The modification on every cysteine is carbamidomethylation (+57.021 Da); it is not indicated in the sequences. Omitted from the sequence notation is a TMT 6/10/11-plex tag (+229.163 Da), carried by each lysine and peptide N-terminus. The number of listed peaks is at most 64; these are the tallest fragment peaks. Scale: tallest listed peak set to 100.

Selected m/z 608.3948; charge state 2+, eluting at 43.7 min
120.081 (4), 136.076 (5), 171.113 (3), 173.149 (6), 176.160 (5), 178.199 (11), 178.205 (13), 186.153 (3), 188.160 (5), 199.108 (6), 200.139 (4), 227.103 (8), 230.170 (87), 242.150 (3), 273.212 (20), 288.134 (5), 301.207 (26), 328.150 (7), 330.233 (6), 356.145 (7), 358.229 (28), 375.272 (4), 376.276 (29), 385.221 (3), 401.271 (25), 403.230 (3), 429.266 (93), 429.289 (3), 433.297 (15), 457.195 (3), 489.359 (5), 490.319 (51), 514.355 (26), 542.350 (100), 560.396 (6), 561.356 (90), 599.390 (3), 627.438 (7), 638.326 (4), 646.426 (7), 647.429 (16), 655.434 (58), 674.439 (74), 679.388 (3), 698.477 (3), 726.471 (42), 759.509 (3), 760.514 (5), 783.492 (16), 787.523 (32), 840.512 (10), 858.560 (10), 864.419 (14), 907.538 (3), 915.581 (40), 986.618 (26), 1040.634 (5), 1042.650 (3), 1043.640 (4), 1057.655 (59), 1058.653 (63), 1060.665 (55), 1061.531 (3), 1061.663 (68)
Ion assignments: 376.276 y1 | 433.297 y2 | 490.319 y3 | 561.356 y4 | 674.439 y5 | 787.523 y6 | 858.560 y7 | 358.229 b1 | 429.266 b2 | 542.350 b3 | 655.434 b4 | 726.471 b5 | 783.492 b6 | 840.512 b7 | 330.233 a1 | 401.271 a2 | 514.355 a3 | 627.438 a4 | 698.477 a5 | 599.390 p-H2O(2+) | 242.150 int LAG | 230.170 whole tag
Top candidate: QALLAGGK [99%]
Formula: C49[13C]8H100N12[15N]2O14; Mass error: -0.2 ppm; Explained intensity: 60%; Bonds covered: 7 of 7; Precursor neutral mass: 1214.775 Da

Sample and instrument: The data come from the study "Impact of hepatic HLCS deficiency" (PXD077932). The sample analysed here came from Mus musculus. Sample details: run type: fraction series; material: liver; genotype: Hlcs floxed; time: 24 h fasted; tmt mix: eGFP-injected control and iCre-injected Hlcs liver knockout; fraction: 11. Proteolysis: trypsin. Spectra were recorded on Orbitrap Fusion Lumos using HCD fragmentation.